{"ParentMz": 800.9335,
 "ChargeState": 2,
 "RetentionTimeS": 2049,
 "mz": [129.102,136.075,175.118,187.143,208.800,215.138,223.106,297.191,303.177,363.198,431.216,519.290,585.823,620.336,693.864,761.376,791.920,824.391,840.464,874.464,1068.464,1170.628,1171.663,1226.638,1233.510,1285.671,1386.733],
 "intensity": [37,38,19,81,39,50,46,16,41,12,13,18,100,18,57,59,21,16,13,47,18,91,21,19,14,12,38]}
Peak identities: y1 +R (175.118), y2 +Q (303.177), y6 (761.376), y7 +I (874.464), y10++ +PAK (585.823), y11 +D (1285.671), y12 +T (1386.733), y12++ (693.864), b2 +TI (215.138), b4 +TD (431.216), a2 (187.143), prec-H2O++ (791.920), internal PAK (297.191)
Call: TITDPAKISEIEQR [99%]
Modifications: none; Elemental formula: C68H117N19O25; Backbone bonds with an ion: 7 of 13; Residues whose order the peaks leave open: T1-I2, P5-K7, S9-E12

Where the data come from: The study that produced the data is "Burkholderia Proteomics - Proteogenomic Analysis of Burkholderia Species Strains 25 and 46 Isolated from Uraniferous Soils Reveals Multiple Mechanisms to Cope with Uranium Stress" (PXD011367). Sample organism: Burkholderia sp. H5.7(2011). Cell pellets lysed in SDS buffer with freeze-thaw and bead beating; SDS-PAGE lanes cut into four sections, in-gel trypsin digestion; nanoLC C18 60 min gradient, Q Exactive HF data-dependent MS/MS; three technical replicates. Conditions of this sample: strain: SRS-46; genome: SAMN08567954; material: cells; treatment: uranyl nitrate; dose: 1000 µM uranium; time: 1 day; medium: 4 M medium with 0.04% yeast extract. Cleaved with trypsin.